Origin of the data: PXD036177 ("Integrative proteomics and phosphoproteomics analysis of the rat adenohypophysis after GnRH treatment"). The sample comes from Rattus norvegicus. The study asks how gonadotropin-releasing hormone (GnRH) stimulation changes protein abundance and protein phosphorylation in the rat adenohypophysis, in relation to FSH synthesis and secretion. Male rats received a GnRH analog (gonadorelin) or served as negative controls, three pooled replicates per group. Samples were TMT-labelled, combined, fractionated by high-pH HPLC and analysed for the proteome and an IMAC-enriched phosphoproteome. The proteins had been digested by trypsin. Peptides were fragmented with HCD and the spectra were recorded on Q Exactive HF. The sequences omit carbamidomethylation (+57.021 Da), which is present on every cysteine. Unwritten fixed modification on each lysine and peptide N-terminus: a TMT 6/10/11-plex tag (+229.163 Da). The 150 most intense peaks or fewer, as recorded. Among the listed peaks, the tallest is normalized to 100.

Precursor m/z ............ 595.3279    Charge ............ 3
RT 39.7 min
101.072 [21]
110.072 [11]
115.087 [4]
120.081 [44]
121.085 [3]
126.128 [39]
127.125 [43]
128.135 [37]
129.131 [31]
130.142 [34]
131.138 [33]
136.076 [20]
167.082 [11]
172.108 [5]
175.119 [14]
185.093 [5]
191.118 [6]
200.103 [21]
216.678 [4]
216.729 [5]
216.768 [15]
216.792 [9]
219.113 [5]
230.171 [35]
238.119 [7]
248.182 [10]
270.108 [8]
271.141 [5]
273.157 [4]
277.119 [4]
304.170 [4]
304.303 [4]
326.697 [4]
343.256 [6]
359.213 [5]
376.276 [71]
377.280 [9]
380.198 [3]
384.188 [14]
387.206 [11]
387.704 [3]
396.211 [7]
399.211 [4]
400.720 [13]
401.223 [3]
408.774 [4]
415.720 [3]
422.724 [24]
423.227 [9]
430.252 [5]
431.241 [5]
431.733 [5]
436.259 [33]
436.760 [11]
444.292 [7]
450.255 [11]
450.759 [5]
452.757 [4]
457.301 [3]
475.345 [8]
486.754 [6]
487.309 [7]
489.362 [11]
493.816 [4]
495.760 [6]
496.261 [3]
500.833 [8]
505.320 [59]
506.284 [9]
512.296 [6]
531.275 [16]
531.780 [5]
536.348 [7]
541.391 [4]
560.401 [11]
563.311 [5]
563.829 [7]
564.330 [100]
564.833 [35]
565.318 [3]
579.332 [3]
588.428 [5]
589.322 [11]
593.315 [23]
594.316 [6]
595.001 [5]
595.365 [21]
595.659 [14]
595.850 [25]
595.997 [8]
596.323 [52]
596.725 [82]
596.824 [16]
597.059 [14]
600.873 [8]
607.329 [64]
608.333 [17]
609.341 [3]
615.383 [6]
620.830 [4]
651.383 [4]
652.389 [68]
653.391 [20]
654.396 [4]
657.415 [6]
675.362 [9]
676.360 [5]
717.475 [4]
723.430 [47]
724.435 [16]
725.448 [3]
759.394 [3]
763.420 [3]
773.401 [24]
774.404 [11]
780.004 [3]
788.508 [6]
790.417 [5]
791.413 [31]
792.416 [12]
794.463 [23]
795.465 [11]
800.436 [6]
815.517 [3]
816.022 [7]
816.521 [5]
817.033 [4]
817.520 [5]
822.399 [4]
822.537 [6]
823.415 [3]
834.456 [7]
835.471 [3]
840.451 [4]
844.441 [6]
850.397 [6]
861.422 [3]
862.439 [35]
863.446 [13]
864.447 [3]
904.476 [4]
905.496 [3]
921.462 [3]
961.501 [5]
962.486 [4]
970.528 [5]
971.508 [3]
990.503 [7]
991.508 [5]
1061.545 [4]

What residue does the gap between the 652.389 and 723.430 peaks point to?
Gap of 71.041 observed, consistent with residue mass 71.037 for alanine (A).

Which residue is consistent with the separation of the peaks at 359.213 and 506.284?
Taking the difference yields 147.071, in agreement with phenylalanine (F), residue mass 147.068.

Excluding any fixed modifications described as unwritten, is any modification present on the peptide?
Yes, it is modified: deamidation on Q11.

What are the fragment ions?
| m/z | ion |
|---|---|
| 376.276 | y1 |
| 505.320 | y2 |
| 652.389 | y3 |
| 326.697 | y3^2 |
| 723.430 | y4 |
| 794.463 | y5 |
| 589.322 | y9^2 |
| 359.213 | b1 |
| 506.284 | b2 |
| 607.329 | b3 |
| 791.413 | b5 |
| 862.439 | b6 |
| 990.503 | b7 |
| 1061.545 | b8 |
| 487.309 | y2-18 |
| 905.496 | y6-17 |
| 773.401 | b5-18 |
| 844.441 | b6-18 |
| 579.332 | a3 |
| 763.420 | a5 |
| 834.456 | a6 |
| 167.082 | internal PS-18 |
| 172.108 | internal AQ-28 |
| 185.093 | internal PS |
| 191.118 | internal AF-28 |
| 200.103 | internal AQ |
| 219.113 | internal AF |
| 271.141 | internal AQA |
| 277.119 | internal FQ[Deamidated] |
| 384.188 | internal PSAQ |
| 101.072 | immonium Q |
| 120.081 | immonium F |
| 230.171 | intact tag |
| 126.128 | tag reporter |
| 127.125 | tag reporter |
| 128.135 | tag reporter |
| 129.131 | tag reporter |
| 130.142 | tag reporter |
| 131.138 | tag reporter |
| 121.085 | immonium F 13C |
| 377.280 | y1 13C |
| 608.333 | b3 13C |
| 609.341 | b3 13C2 |
| 653.391 | y3 13C |
| 654.396 | y3 13C2 |
| 724.435 | y4 13C |
| 774.404 | b5-18 13C |
| 792.416 | b5 13C |
| 795.465 | y5 13C |
| 863.446 | b6 13C |
| 864.447 | b6 13C2 |
| 991.508 | b7 13C |

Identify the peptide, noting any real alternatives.
EFTPSAQAAFQ[Deamidated]K
ID confidence: 99%
Alternative assignments: none found

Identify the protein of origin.
Globin a1 (Hbb-b1, Q62669), residues 122 to 133 (not unique: other genes encoding it, 4).

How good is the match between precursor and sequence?
The theoretical m/z is 595.3259, which gives an error of +3.4 ppm.

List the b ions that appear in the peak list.
b1, b2, b3, b5, b6, b7 and b8.